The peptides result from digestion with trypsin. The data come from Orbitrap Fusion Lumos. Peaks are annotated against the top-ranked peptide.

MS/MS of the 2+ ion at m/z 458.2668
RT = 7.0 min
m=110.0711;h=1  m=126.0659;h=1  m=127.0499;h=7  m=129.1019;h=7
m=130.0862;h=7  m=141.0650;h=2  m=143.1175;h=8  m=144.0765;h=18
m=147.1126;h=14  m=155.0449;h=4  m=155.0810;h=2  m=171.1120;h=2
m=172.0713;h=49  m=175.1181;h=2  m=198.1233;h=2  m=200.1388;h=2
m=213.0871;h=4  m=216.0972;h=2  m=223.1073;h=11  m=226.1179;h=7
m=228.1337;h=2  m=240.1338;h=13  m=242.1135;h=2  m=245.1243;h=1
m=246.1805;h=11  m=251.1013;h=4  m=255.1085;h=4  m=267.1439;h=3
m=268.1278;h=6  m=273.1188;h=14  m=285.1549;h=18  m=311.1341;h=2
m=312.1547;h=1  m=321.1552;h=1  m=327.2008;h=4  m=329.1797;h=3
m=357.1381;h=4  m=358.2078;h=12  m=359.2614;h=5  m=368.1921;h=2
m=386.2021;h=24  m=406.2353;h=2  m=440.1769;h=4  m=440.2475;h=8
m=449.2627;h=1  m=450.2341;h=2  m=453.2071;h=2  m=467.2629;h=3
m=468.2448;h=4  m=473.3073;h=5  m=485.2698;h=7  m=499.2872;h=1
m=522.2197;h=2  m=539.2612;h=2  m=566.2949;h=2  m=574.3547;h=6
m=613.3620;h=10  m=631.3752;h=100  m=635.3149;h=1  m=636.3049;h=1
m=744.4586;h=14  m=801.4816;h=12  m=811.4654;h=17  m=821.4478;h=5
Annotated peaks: y1+ +K 147.1126, y2+ +V 246.1805, y3+ +L 359.2614, y4+ +N 473.3073, y5+ +T 574.3547, y6+ +G 631.3752, y7+ +I 744.4586, y8+ +G 801.4816, b2+ +NG 172.0713, b3+ +I 285.1549, y1-H2O+ 129.1019, y1-NH3+ 130.0862, y6-H2O+ 613.3620, b2-NH3+ 155.0449, b3-H2O+ 267.1439, b3-NH3+ 268.1278, b6-H2O+ 539.2612, a2+ 144.0765, prec-H2O++ 449.2627, GI-CO internal 143.1175, GI internal 171.1120, NL-CO internal 200.1388, TN internal 216.0972, NL internal 228.1337, GTN-H2O internal 255.1085, GTN internal 273.1188, NLV internal 327.2008, TNL internal 329.1797, IGTN internal 386.2021
Putative IDs:
1. NGIGTNLVK [confident]
Mods: none | Formula: C39H70N12O13 | Precursor mass error: +0.6 ppm | Matched intensity: 71% | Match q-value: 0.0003 | Neutral mass: 914.519 Da | Stretches of unproven order: none